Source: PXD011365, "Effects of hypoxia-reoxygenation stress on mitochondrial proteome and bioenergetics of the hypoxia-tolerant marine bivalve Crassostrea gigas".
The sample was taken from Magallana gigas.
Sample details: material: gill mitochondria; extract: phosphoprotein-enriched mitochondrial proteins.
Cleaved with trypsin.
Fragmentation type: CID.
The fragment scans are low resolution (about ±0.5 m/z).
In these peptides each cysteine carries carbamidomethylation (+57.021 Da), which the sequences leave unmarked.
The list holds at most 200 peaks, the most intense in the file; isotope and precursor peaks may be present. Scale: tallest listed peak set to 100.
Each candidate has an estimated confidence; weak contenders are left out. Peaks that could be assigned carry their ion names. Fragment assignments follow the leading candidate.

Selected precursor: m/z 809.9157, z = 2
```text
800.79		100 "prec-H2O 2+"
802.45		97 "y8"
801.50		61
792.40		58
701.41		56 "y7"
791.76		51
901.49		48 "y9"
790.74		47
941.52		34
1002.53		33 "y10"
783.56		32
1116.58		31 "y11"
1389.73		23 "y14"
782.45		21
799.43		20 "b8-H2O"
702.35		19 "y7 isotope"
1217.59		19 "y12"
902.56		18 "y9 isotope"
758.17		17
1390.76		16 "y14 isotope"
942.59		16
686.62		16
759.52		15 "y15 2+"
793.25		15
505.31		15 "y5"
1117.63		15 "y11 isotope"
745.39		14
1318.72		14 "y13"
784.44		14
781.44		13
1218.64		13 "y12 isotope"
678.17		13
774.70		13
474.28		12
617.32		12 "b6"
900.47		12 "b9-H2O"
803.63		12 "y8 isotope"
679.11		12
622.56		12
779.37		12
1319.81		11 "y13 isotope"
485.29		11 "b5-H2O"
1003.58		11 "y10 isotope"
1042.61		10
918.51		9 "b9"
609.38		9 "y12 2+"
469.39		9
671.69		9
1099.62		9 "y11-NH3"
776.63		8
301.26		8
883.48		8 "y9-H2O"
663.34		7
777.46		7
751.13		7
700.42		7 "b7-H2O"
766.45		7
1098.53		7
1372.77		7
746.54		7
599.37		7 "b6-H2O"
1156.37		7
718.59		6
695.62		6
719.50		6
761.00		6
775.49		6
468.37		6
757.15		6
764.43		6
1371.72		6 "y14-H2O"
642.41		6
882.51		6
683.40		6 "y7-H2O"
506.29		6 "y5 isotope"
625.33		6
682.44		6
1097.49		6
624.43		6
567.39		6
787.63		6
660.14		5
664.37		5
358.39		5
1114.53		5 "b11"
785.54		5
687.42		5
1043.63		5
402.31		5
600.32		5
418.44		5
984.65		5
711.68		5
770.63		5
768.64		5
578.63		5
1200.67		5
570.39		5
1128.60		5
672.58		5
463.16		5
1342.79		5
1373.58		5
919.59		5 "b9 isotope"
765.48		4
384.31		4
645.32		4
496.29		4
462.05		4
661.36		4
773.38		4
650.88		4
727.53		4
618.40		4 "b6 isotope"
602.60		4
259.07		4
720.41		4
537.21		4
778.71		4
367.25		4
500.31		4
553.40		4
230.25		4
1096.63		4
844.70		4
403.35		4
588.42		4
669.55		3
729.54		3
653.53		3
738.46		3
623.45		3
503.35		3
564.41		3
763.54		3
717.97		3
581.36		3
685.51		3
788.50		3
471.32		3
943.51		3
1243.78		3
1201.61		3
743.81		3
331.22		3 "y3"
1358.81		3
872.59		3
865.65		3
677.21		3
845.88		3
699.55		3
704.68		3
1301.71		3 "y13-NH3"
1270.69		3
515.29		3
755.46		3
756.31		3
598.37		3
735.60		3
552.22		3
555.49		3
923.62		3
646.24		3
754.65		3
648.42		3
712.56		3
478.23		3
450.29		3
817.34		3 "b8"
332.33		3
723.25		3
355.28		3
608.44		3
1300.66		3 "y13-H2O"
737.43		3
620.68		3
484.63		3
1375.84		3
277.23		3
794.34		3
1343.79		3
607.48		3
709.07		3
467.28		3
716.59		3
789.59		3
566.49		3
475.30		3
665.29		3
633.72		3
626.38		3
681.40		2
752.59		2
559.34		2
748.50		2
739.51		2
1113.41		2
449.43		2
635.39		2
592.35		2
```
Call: TQATTNTVTPVSSSPK
Est. probability: 99%
Modifications: none
Elemental formula: C67H115N19O27
Monoisotopic mass: 1617.8210 Da
Precursor mass error: -2.6 ppm
Matched intensity: 40%
Backbone bonds with an ion: 11 of 15
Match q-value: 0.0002